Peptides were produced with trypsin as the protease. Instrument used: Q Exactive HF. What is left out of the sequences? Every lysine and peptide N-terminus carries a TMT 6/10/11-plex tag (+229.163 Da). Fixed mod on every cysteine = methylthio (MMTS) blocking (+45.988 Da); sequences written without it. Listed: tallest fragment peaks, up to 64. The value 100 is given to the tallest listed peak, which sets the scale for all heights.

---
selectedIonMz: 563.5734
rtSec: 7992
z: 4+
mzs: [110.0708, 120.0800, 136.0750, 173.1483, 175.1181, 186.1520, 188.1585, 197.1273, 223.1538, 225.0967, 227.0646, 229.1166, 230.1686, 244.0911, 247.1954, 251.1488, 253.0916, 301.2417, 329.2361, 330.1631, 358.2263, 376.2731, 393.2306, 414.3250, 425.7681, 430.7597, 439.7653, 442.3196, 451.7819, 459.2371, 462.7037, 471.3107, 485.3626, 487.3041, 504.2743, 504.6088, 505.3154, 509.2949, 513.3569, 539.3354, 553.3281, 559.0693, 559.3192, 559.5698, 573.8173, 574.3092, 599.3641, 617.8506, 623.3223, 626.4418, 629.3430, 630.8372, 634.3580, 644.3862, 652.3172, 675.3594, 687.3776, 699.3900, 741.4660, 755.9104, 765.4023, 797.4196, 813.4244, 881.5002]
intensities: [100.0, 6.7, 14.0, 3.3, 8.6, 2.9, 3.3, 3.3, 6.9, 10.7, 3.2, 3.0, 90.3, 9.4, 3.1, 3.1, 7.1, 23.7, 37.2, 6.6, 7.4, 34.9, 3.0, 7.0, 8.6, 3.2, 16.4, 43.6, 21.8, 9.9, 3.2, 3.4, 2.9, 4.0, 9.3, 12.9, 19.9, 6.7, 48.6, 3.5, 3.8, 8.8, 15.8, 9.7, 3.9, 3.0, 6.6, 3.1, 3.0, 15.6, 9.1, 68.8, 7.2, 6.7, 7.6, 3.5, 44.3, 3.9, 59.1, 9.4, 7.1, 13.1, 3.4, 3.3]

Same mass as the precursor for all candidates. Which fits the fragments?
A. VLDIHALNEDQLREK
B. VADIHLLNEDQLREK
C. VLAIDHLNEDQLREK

Option C.

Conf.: near certain, 99%
Ion assignments:
110.0708: imm(H)
223.1538: int HL-CO
225.0967: int DH-CO
229.1166: int ID
230.1686: cleaved tag
244.0911: int NE
251.1488: int HL
253.0916: int DH
301.2417: a1
329.2361: b1
376.2731: y1
414.3250: a2
430.7597: b6-H2O²⁺
439.7653: b6²⁺
442.3196: b2
451.7819: y5²⁺
485.3626: a3
487.3041: y2-H2O
504.2743: y10³⁺
504.6088: y10³⁺ M+1
505.3154: y2
509.2949: y6²⁺
513.3569: b3
553.3281: b8²⁺
559.0693: p-H2O⁴⁺
559.3192: p-NH3⁴⁺
559.5698: p-NH3⁴⁺ M+1
573.8173: y7²⁺
617.8506: b9²⁺
626.4418: b4
630.8372: y8²⁺
644.3862: y3-NH3
675.3594: b10²⁺
687.3776: y9²⁺
741.4660: b5
755.9104: y10²⁺
813.4244: y11²⁺